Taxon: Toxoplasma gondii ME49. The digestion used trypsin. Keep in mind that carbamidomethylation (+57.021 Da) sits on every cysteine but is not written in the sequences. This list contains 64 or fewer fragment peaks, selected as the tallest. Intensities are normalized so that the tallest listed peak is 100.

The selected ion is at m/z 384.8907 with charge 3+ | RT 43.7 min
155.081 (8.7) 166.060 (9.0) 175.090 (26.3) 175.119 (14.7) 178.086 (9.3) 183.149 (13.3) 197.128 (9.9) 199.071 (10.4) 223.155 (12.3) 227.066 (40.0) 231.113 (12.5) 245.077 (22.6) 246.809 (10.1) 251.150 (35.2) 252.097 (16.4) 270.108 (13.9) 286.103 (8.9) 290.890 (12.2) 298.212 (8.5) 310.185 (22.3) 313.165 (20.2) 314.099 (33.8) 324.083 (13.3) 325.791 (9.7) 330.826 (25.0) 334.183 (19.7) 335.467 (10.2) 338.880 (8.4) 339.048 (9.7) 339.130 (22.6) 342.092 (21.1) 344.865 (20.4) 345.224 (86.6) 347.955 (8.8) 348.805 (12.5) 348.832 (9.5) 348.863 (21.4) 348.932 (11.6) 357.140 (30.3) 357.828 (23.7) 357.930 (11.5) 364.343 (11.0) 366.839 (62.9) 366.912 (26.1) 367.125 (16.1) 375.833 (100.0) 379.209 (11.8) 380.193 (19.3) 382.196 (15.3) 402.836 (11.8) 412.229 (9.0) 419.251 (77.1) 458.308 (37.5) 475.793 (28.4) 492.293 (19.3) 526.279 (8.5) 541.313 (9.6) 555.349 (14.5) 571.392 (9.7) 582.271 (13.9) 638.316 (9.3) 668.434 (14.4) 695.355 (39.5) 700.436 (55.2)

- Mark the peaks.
  175.119 [y1]; 345.224 [y3]; 458.308 [y4]; 571.392 [y5]; 700.436 [y6]; 419.251 [y7 2+]; 475.793 [y8 2+]; 541.313 [y9 2+]; 582.271 [b5]; 695.355 [b6]; 175.090 [a2]; 380.193 [int(LHE)]

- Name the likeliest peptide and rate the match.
  - AMLHELIGIR - 0.99

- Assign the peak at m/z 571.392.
  The ion y5 gives the peak at m/z 571.392; it corresponds to the last 5 residues (LIGIR), charge 1+.

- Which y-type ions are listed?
  y1, y3, y4, y5, y6, y7, y8 and y9.

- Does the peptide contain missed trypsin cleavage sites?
  Zero.